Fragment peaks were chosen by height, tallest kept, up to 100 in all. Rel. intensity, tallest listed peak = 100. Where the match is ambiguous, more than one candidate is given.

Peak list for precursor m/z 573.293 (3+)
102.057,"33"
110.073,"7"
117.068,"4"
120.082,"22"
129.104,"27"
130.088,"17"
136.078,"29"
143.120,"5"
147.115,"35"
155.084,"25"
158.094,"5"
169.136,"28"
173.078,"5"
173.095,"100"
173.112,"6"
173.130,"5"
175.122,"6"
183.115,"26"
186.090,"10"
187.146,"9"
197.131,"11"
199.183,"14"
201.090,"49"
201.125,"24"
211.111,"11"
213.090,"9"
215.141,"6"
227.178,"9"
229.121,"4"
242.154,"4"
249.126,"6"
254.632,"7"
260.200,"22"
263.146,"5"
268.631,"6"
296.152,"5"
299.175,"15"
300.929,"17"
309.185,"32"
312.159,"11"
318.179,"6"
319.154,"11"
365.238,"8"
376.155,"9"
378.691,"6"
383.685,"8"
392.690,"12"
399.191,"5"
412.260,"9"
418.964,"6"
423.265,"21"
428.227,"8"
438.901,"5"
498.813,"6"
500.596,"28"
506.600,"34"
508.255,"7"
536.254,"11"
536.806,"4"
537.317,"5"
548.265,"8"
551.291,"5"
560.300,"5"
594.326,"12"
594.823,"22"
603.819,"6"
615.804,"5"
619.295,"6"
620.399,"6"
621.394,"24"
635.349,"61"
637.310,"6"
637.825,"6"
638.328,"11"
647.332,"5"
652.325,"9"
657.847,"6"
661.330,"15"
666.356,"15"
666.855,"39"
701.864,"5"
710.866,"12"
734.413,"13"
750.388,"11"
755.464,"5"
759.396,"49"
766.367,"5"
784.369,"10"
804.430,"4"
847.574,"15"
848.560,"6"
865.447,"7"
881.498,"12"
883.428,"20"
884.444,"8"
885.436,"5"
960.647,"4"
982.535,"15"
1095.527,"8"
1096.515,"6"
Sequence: AEPVDSHTFVPDYLK
ID confidence: 99%
Mods: none; Calculated monoisotopic mass: 1716.8359 Da; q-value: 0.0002; Source protein: tRNA (Adenosine(37)-N6)-threonylcarbamoyltransferase complex dimerization subunit type 1 TsaB (tsaB, A0AAW9K3N9); Measured neutral mass: 1716.857 Da; Residues whose order the peaks leave open: A1-E2, T8-F9, P11-D12
Matched peaks: 102.057 = imm(E) | 110.073 = imm(H) | 120.082 = imm(F) | 129.104 = y1-H2O | 130.088 = y1-NH3 | 136.078 = imm(Y) | 147.115 = y1 | 173.095 = a2 | 201.090 = b2 | 260.200 = y2 | 312.159 = internal PVD | 318.179 = y5^2 | 376.155 = internal PDY | 399.191 = internal PVDS | 423.265 = y3 | 506.600 = y13^3 | 536.254 = internal PVDSH | 551.291 = y9-H2O^2 | 560.300 = y9^2 | 603.819 = y10^2 | 635.349 = y5 | 652.325 = y11-H2O^2 | 661.330 = y11^2 | 701.864 = y12-H2O^2 | 710.866 = y12^2 | 734.413 = y6 | 750.388 = y13-H2O^2 | 759.396 = y13^2 | 982.535 = y8

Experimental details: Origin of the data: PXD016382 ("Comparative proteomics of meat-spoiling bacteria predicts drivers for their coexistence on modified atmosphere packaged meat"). Sample conditions: material: bacterial cells; medium: meat simulation medium; time: exponential growth phase. Proteolytic enzyme: trypsin. MS2 spectra: HCD, acquired on Q Exactive HF-X.